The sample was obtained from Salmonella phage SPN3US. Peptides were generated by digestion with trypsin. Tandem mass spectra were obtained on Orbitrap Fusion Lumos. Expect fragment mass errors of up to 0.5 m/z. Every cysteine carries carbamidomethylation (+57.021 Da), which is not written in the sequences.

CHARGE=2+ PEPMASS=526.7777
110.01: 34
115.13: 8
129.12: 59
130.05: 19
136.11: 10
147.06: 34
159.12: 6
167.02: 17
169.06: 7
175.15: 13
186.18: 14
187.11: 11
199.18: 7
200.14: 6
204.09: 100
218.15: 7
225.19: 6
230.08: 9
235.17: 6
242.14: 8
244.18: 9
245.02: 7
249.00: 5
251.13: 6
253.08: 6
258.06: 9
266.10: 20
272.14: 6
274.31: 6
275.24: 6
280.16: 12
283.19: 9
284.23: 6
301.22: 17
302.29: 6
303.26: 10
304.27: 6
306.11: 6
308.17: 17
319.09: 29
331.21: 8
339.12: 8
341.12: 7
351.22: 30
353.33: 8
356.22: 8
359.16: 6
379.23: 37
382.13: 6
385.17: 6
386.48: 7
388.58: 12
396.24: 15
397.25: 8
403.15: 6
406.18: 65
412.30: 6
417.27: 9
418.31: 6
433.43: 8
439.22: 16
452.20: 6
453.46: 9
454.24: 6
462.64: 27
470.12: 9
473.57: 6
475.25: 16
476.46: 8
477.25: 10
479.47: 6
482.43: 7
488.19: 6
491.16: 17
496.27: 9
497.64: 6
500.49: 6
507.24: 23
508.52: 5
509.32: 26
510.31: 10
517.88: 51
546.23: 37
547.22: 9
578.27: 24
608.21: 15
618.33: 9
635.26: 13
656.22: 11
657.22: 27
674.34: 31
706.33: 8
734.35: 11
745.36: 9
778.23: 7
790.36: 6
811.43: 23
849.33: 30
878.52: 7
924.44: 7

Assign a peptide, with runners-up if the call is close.
AGLHQAGVDGK (99%)

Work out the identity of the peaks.
147.06  y1
204.09  y2
319.09  y3
475.25  y5
546.23  y6
674.34  y7
811.43  y8
406.18  y8++
924.44  y9
129.12  b2
242.14  b3
379.23  b4
507.24  b5
578.27  b6
635.26  b7
734.35  b8
849.33  b9
186.18  y2-H2O
618.33  b7-NH3
351.22  a4
706.33  a8
517.88  precursor-H2O++
110.01  imm H
547.22  y6 isotope

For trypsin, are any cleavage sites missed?
No missed sites.

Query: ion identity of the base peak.
The ion observed at m/z 204.09 is y2. It represents the last 2 residues (GK), charge 1+.